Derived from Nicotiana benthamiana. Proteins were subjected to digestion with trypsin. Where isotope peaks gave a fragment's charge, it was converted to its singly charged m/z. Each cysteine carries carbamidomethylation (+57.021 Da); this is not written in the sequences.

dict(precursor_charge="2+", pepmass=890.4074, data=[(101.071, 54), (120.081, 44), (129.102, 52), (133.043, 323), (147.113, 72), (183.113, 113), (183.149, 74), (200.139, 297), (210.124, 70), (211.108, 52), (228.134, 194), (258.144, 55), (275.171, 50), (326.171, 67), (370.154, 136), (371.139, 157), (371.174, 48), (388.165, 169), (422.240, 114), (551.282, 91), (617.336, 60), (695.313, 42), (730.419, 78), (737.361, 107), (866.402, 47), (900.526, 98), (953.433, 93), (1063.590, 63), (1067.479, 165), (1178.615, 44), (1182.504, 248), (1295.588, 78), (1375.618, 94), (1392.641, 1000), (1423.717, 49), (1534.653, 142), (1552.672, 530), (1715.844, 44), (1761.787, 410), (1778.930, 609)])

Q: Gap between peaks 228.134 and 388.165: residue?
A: Taking the difference yields 160.031, in agreement with cysteine (C) with carbamidomethylation, residue mass 160.031.

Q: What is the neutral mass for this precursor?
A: Neutral mass = 2 × (m/z − 1.00728) = 1778.800 Da.

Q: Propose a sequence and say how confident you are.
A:
1. QVCPLDNSEWEFQK (99%)

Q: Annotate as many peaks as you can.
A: {"101.071": "a_1", "120.081": "imm(F)", "129.102": "y_1-H2O", "133.043": "imm(C(cam))", "147.113": "y_1", "200.139": "a_2", "210.124": "b_2-H2O", "211.108": "b_2-NH3", "228.134": "b_2", "258.144": "y_2-NH3", "275.171": "y_2", "326.171": "PLD internal", "370.154": "b_3-H2O", "371.139": "b_3-NH3", "371.174": "CPL internal", "388.165": "b_3", "422.240": "y_3", "551.282": "y_4", "695.313": "b_6-H2O", "737.361": "y_5", "866.402": "y_6", "953.433": "y_7", "1067.479": "y_8", "1182.504": "y_9", "1295.588": "y_10", "1375.618": "y_11-NH3", "1392.641": "y_11", "1534.653": "y_12-H2O", "1552.672": "y_12"}

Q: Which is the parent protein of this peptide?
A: RING-box protein 1a-like (LOC104236463, A0A1U7XP14, Nicotiana sylvestris), residues 107 to 120 (not unique: other genes encoding it, 7).

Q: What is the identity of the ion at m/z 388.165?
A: It is b_3 at m/z 388.165: the first 3 residues (QVC), charge 1+.

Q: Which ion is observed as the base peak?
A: For m/z 1392.641, the assignment is y_11: the last 11 residues (PLDNSEWEFQK), charge 1+.